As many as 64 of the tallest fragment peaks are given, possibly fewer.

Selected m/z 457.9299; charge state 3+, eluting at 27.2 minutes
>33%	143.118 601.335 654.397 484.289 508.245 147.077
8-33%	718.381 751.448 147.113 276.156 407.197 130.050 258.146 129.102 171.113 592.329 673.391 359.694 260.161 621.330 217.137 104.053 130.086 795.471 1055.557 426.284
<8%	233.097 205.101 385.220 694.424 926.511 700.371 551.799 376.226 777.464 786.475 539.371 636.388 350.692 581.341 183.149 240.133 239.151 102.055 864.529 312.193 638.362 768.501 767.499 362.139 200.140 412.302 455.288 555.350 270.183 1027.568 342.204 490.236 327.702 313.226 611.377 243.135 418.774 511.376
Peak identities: E immonium = 102.055; M immonium = 104.053; y1-H2O = 129.102; y1-NH3 = 130.086; a2 = 143.118; y1 = 147.113; b2 = 171.113; int TM-CO = 205.101; int TM = 233.097; y2-H2O = 258.146; b3 = 270.183; y2 = 276.156; int PLT = 312.193; b6^2+ = 327.702; y6-H2O^2+ = 350.692; y6^2+ = 359.694; int TME = 362.139; b7^2+ = 376.226; int RID = 385.220; y3 = 407.197; b4 = 426.284; int VRID = 484.289; y4-H2O = 490.236; y4 = 508.245; a5 = 511.376; b5 = 539.371; y9^2+ = 551.799; y10-H2O^2+ = 592.329; y10^2+ = 601.335; y5 = 621.330; b6-H2O = 636.388; b6 = 654.397; y6-H2O = 700.371; y6 = 718.381; b7 = 751.448; b8 = 864.529
Candidates, best first:
1. GIVRIDPLTMEK, probability 99%
Elemental formula: C60H106N16O18S
Monoisotopic mass: 1370.7592 Da
Precursor mass error: +6.3 ppm
Intensity explained: 78%
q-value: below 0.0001
Species: Methanococcus maripaludis
Precursor neutral mass: 1370.768 Da
Residues whose order the peaks leave open: G1-I2

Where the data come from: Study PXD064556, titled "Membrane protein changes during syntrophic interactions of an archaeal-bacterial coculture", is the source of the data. The study's record names Nitratidesulfovibrio vulgaris str. Hildenborough and Methanococcus maripaludis S2. Experimental condition: treatment: monoculture; material: whole cells; medium: CCMA medium, anaerobic, 37 °C; time: stationary phase. Cleavage enzyme: trypsin. For these measurements the instrument was Orbitrap Exploris 480 and fragmentation was done by HCD.